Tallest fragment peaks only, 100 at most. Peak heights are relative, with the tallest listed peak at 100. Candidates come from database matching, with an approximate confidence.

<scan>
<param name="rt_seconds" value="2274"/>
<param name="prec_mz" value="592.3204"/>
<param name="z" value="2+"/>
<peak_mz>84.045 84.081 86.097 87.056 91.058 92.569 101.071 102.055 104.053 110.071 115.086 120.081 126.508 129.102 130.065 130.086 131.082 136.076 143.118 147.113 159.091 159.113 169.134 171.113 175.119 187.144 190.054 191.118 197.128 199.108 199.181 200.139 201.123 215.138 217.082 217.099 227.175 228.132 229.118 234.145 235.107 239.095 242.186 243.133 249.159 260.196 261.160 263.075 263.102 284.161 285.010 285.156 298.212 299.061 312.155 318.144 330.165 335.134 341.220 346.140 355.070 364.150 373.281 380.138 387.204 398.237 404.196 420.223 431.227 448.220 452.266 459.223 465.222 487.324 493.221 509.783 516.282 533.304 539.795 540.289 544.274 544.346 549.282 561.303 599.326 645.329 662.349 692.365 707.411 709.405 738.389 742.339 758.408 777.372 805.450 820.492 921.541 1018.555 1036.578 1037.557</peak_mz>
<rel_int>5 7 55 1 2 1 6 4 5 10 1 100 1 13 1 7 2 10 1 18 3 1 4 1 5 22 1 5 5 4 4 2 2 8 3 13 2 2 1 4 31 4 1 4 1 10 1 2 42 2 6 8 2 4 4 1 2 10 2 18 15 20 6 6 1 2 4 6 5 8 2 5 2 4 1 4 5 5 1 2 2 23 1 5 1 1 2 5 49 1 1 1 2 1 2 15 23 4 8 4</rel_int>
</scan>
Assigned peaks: 147.11 y1+, 260.20 y2+, 373.28 y3+, 487.32 y4+, 544.35 y5+, 707.41 y6+, 820.49 y7+, 921.54 y8+, 263.10 b2+, 364.15 b3+, 129.10 y1-H2O+, 130.09 y1-NH3+, 242.19 y2-H2O+, 452.27 y8-H2O++, 1018.56 y9-H2O+, 509.78 y9-H2O++, 346.14 b3-H2O+, 459.22 b4-H2O+, 235.11 a2+, 187.14 int TL-CO, 197.13 int TL-H2O, 199.18 int LL-CO, 200.14 int NL-CO, 215.14 int TL, 217.08 int DT, 227.18 int LL, 228.13 int NL, 285.16 int GNL, 312.16 int DTL-H2O, 330.17 int DTL, 335.13 int YGN, 341.22 int NLL, 398.24 int GNLL, 448.22 int LYGN, 84.08 imm. K-NH3, 86.10 imm. L/I, 87.06 imm. N, 120.08 imm. F, 136.08 imm. Y
ID: FDTLYGNLLK (confidence 99%)
Formula: C56H86N12O16
Calculated monoisotopic mass: 1182.6285 Da
Precursor mass error: -1.9 ppm
Intensity explained: 73%
Bond coverage: 8 of 9
Protein match: Cytosolic purine 5'-nucleotidase (NT5C2, P49902)

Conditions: The specimen is from Homo sapiens. Conditions of this sample: run type: fraction series; strain: Hep3B; material: cells; health: hepatocellular carcinoma; method: Q Exactive, data-dependent LC-MS/MS; fraction: fraction 13. Precursors were fragmented using HCD.